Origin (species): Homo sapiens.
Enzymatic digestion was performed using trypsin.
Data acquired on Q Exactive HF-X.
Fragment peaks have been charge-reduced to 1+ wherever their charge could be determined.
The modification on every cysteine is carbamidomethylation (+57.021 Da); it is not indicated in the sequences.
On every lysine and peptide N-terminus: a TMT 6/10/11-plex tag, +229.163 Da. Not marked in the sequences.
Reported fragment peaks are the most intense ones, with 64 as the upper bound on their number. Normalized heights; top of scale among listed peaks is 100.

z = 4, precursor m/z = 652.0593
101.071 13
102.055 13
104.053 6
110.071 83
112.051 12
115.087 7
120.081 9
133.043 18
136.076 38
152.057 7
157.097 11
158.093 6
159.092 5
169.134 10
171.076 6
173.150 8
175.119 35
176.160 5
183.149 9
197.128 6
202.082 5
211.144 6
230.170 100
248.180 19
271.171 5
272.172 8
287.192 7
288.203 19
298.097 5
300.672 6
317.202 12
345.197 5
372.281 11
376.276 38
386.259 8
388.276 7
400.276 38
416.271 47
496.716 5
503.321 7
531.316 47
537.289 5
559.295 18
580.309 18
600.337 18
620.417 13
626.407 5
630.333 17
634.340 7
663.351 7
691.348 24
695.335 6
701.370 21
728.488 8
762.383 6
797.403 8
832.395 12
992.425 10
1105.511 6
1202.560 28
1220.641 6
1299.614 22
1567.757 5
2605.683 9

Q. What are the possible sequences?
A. GLMCANSQQSPPLCHDYELR, near certain

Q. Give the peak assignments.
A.
imm Q 101.071
imm E 102.055
imm M 104.053
imm H 110.071
imm C(cam) 133.043
imm Y 136.076
y1-NH3 158.093
y1 175.119
int PL-CO 183.149
int NS 202.082
int PL 211.144
tag ion 230.170
b1 287.192
y2 288.203
int CH 298.097
a2 372.281
b2 400.276
y7(2+) 496.716
a3 503.321
b3 531.316
y4 580.309
a4 663.351
b4 691.348
y5 695.335
b5 762.383
y6 832.395
y7 992.425
y8 1105.511
y9 1202.560
y10 1299.614

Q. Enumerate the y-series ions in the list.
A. y1, y2, y4, y5, y6, y7, y8, y9 and y10.